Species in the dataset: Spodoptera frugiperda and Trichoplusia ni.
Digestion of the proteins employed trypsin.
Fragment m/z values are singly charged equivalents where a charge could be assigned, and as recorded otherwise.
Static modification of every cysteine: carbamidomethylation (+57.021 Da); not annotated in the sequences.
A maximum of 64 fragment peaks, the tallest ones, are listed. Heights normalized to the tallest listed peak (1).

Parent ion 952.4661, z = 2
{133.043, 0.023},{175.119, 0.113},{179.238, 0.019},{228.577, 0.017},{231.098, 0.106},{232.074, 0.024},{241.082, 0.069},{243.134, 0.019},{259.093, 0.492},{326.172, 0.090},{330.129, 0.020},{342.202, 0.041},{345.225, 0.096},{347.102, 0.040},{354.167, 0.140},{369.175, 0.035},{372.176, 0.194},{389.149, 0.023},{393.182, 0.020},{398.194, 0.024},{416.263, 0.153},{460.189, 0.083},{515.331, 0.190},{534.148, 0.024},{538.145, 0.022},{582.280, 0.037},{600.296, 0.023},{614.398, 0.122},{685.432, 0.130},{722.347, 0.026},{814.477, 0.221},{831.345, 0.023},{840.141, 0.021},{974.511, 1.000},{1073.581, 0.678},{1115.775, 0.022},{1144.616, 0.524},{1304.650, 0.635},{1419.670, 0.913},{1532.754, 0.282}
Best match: EEILDCAVCEAVVAAVR
ID confidence: 0.99
Competing matches: none found
PTMs: only the fixed ones
Formula: C79H134N22O28S2
Calculated monoisotopic mass: 1902.9179 Da
Matched intensity: 95%
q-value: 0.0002
From protein: Pulmonary surfactant-associated protein B (LOC113497828, A0A7E5VYH6)
Position in protein: 887-903
Precursor neutral mass: 1902.918 Da
Labelled peaks: C(cam) immonium at 133.043, y(1)+ at 175.119, a(2)+ at 231.098, internal CA at 232.074, b(2)-H2O+ at 241.082, internal EI at 243.134, b(2)+ at 259.093, internal ILD at 342.202, y(3)+ at 345.225, internal DCA at 347.102, b(3)-H2O+ at 354.167, b(3)+ at 372.176, internal LDC at 389.149, y(4)+ at 416.263, internal LDCA at 460.189, y(5)+ at 515.331, b(5)-H2O+ at 582.280, b(5)+ at 600.296, y(6)+ at 614.398, y(7)+ at 685.432, y(8)+ at 814.477, b(7)+ at 831.345, y(9)+ at 974.511, y(10)+ at 1073.581, y(11)+ at 1144.616, y(12)+ at 1304.650, y(13)+ at 1419.670, y(14)+ at 1532.754